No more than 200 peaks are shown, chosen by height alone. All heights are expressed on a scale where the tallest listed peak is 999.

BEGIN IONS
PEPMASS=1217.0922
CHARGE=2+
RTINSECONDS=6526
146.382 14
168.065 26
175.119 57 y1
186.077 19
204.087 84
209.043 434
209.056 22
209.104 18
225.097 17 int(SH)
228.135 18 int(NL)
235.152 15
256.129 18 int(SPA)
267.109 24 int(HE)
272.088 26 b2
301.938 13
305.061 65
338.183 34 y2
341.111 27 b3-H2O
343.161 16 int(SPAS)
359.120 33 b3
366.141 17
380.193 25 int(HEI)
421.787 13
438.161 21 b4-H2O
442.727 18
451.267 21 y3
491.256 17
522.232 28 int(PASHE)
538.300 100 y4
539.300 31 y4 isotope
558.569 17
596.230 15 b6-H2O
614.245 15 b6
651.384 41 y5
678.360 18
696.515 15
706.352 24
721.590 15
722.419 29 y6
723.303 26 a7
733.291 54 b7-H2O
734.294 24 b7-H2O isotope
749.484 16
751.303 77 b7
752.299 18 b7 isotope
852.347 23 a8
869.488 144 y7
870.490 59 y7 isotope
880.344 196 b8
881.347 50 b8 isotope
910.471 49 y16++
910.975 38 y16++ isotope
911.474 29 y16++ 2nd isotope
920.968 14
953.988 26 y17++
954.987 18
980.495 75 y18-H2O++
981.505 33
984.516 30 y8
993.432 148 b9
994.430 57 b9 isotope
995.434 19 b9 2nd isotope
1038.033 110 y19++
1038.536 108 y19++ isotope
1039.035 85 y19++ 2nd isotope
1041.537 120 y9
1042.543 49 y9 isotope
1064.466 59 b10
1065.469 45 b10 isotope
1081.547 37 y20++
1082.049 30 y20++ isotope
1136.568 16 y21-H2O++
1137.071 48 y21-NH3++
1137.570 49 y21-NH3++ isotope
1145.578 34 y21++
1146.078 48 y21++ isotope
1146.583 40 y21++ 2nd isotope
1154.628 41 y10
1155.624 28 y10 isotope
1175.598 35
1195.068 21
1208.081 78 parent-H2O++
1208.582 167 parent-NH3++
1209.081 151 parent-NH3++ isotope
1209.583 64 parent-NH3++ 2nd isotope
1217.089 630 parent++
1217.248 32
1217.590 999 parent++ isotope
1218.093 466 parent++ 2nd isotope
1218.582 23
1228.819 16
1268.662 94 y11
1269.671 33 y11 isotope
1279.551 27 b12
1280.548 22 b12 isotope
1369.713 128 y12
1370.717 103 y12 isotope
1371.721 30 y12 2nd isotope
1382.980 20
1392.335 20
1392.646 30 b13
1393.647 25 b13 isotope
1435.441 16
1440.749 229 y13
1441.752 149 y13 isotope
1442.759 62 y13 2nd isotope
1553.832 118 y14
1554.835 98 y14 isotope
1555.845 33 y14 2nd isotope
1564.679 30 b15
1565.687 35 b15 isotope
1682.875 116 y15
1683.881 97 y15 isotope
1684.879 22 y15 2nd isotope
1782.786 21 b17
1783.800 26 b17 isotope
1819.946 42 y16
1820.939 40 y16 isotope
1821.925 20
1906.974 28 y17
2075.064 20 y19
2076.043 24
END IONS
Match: [Formyl]-DQSPASHEIATNLGDFAISLYR
Probability correct: 0.85
Other candidates: nothing close
Modified residues: formylation on the N-terminus; Formula: C106H161N29O37; Monoisotopic mass: 2432.1608 Da; Mass error: +3.7 ppm; Observed mass: 2432.170 Da; Stretches of unproven order: P4-A5

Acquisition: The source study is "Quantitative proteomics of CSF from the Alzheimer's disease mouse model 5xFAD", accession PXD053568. The sample originates from Mus musculus. Sample details: material: cerebrospinal fluid. The digestion used trypsin. Fragmentation was carried out by HCD, with Q Exactive HF as the instrument.